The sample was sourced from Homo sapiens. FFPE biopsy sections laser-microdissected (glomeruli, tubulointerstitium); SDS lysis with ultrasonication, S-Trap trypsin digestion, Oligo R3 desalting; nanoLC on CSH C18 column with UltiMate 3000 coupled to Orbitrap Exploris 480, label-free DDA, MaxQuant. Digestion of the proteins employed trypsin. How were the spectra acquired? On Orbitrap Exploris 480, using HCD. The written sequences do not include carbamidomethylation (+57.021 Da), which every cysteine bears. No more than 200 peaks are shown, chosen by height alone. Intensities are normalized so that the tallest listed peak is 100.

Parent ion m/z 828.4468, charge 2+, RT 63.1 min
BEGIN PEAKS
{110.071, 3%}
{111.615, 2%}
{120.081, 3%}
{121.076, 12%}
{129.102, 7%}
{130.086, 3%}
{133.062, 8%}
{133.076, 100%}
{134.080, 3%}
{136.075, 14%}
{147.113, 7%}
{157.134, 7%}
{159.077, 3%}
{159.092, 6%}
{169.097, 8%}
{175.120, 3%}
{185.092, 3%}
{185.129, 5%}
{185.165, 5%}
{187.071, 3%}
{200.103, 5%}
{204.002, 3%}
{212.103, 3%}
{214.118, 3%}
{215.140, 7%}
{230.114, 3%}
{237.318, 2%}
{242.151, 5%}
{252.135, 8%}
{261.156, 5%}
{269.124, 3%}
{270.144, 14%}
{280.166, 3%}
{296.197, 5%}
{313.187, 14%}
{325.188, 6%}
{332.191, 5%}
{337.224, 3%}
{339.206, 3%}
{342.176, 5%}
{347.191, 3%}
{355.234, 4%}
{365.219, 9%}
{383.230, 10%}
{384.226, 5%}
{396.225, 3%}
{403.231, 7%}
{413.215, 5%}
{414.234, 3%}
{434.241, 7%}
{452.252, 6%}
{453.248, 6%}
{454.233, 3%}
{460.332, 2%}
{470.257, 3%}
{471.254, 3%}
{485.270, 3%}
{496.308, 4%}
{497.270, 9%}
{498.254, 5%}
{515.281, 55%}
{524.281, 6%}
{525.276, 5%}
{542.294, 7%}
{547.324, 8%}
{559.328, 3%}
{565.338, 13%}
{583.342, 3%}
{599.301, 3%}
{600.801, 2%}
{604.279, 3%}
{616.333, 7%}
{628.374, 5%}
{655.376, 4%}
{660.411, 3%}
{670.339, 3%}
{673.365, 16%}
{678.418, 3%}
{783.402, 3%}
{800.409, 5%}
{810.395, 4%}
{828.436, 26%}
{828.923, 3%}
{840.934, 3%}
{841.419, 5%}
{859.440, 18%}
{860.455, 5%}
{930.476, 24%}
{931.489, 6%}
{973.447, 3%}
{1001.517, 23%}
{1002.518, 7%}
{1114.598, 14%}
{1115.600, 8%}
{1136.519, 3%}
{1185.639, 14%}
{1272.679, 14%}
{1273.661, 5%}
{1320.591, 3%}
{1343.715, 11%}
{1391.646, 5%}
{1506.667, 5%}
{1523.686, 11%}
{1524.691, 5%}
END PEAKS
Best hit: ALQASALAAWGGK[Formyl]AANK
Match confidence: 90%
Modifications: formylation on K13
Monoisotopic mass: 1654.8791 Da
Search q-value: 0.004
Organism: Homo sapiens
Stretches of unproven order: A1-L2
Fragment assignments:
- 930.48: y9
- 1001.52: y10
- 859.44: y8
- 673.37: y7
- 1114.60: y11
- 1185.64: y12
- 313.19: b3
- 1272.68: y13
- 1343.72: y14
- 1115.60: y11 iso1
- 403.23: y4
- 147.11: y1
- 157.13: a2
- 129.10: y1-H2O
- 616.33: y6
- 542.29: b6
- 1002.52: y10 iso1
- 524.28: b6-H2O
- 159.09: imm(W)
- 453.25: b5-H2O
- 261.16: y2
- 342.18: int GGK[Formyl]A
- 185.13: b2
- 384.23: b4
- 332.19: y3
- 413.22: int K[Formyl]AAN
- 525.28: b6-NH3
- 655.38: b7
- 454.23: b5-NH3
- 130.09: y1-NH3
- 212.10: int ASA-H2O
- 559.33: y5
- 471.25: b5
- 230.11: int ASA